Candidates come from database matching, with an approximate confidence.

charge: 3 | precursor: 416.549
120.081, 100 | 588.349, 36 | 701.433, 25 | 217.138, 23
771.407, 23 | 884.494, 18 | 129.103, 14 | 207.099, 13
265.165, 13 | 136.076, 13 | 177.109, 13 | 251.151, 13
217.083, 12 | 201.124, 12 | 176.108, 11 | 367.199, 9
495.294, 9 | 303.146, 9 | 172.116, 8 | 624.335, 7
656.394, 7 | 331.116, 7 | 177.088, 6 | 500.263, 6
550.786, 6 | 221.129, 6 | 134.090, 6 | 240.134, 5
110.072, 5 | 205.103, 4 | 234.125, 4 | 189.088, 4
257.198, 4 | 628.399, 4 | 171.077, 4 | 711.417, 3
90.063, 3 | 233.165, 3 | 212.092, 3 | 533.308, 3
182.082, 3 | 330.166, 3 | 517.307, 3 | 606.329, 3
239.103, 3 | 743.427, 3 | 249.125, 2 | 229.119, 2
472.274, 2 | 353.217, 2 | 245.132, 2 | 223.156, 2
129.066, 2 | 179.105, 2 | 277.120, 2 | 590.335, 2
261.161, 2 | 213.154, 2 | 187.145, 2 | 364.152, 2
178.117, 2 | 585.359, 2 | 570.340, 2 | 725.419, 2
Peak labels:
y1 +Y: 182.082
y2 +G: 239.103
y3 +K: 367.199
y4 +K: 495.294
y5 +E: 624.335
y6 +F: 771.407
y7 +L: 884.494
y8(2+) +D: 500.263
y9(2+) +T: 550.786
b2 +FT: 249.125
b3 +D: 364.152
y5-H2O: 606.329
a2: 221.129
int TDL: 330.166
int FEKK: 533.308
Imm-F: 120.081
Imm-Y: 136.076
First choice: FTDLFEKKGY - 99%
Modified residues: none
Share of listed intensity explained: 41%
Protein: Casein kinase I isoform gamma-1 (CSNK1G1, Q9HCP0)
Protein positions: 311-320
Protein's organism: Homo sapiens
Precursor neutral mass: 1246.625 Da
Order not fixed by the main ion series: none
Probable co-eluting peptide: MLARLASA/2 at m/z 416.74, with y2 177.088, b2 245.132, b4 472.274, y5 517.307, b5 585.359, y6 588.349, b6 656.394, y7 701.433, b7 743.427

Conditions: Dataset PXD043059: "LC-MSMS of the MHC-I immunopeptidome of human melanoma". Biological source: Homo sapiens. These peptides were analyzed without prior protease digestion. Acquisition instrument: orbitrap.